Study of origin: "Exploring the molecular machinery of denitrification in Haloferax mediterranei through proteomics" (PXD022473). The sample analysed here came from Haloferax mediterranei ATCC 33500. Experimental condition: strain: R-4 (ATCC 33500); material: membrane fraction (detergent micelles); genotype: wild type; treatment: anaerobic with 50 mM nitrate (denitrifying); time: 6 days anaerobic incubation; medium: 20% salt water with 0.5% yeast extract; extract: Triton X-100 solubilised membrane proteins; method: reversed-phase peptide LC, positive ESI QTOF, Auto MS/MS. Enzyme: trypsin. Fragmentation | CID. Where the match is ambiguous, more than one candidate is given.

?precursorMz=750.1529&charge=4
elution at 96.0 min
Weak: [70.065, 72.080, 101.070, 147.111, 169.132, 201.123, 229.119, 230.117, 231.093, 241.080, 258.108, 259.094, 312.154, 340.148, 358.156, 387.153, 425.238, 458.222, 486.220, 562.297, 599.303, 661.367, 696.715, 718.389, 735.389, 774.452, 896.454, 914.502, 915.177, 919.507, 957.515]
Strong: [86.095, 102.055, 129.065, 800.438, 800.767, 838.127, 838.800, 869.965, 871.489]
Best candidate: GAEEVIPVDIHVPGC(cam)PPRPEALIYGIAK
Posterior probability: 90%
Other possibilities: -
Chemical formula: C136H217N35O39S | Calculated monoisotopic mass: 2996.5794 Da | Share of listed intensity explained: 78% | Cleavages seen: 9 of 27 | Species: Haloferax mediterranei
Interpreted peaks:
70.07	P immonium
72.08	V immonium
86.10	L/I immonium
101.07	a2
102.06	E immonium
129.07	b2
147.11	y1
201.12	y2-NH3
229.12	internal EV
230.12	a3
241.08	internal EE-H2O
258.11	b3
259.09	internal EE
312.15	internal PVD
387.15	b4
425.24	internal IPVD
458.22	a5
486.22	b5
562.30	internal PVDIH
599.30	b6
661.37	internal PVDIHV
696.72	y19+++
800.44	y22+++
800.77	y22+++ isotope
838.13	y23+++
869.97	y16++
919.51	y17++